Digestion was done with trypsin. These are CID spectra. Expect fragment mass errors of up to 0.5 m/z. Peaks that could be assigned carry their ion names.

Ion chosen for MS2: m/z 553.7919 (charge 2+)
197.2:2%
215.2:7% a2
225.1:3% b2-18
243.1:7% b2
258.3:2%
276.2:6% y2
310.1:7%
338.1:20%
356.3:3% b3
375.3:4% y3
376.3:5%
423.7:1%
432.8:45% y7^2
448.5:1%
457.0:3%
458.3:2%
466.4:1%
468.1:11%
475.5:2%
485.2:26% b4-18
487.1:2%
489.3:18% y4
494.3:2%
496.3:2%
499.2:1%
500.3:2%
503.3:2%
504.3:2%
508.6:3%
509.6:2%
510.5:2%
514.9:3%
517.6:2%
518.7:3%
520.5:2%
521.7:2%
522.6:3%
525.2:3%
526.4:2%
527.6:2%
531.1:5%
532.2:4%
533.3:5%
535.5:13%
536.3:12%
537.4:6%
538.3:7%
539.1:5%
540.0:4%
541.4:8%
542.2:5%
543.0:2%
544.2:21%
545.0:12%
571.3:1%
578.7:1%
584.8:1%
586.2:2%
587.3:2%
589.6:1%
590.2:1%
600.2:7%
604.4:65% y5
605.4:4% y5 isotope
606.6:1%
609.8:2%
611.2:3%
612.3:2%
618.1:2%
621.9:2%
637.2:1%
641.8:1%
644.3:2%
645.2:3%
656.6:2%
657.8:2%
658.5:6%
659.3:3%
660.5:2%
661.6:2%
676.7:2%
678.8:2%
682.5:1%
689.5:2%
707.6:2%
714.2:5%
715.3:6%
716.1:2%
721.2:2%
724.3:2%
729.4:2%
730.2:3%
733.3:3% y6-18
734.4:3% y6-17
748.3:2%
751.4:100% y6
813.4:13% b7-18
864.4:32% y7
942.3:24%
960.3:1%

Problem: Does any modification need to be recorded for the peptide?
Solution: No, there is none to report.

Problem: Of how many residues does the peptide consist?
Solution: Residue count: 9.

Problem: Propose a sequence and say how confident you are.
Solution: EIIFDNVEK (prob. 99%)

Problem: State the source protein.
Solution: Transglutaminase-like domain-containing protein (A0A8W8ILL9), residues 709 to 717.